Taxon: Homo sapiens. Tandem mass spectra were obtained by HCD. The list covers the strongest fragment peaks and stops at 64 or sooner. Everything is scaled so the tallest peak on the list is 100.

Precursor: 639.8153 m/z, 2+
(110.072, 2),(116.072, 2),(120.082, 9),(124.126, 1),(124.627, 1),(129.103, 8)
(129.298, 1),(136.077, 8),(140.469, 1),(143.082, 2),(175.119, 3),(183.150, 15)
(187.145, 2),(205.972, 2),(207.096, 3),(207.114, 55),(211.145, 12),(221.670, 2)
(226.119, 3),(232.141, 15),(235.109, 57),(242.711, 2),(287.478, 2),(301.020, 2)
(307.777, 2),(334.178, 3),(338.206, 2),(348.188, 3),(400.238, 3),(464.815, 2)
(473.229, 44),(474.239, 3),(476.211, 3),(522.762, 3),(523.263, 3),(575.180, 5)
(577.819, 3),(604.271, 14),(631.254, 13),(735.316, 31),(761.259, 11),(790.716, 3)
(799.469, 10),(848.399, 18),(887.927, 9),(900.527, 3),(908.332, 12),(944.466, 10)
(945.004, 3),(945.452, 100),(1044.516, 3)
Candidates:
  SFVPLMQEDGR | 99%
Chemical formula: C55H87N15O18S | Mass error: +6.7 ppm | Backbone bonds with an ion: 8 of 10 | From protein: Dedicator of cytokinesis protein 4 (DOCK4, Q8N1I0) | Location: 506-516 | Observed mass: 1277.616 Da | Order not fixed by the main ion series: S1-F2, E8-D9
Fragment matches: 120.08 -> F immonium | 175.12 -> y(1) | 183.15 -> internal PL-CO | 207.11 -> a(2) | 211.15 -> internal PL | 232.14 -> y(2) | 235.11 -> b(2) | 334.18 -> b(3) | 473.23 -> y(8)(2+) | 476.21 -> y(4) | 522.76 -> y(9)(2+) | 523.26 -> y(9)(2+) 13C | 604.27 -> y(5) | 735.32 -> y(6) | 848.40 -> y(7) | 945.45 -> y(8) | 1044.52 -> y(9)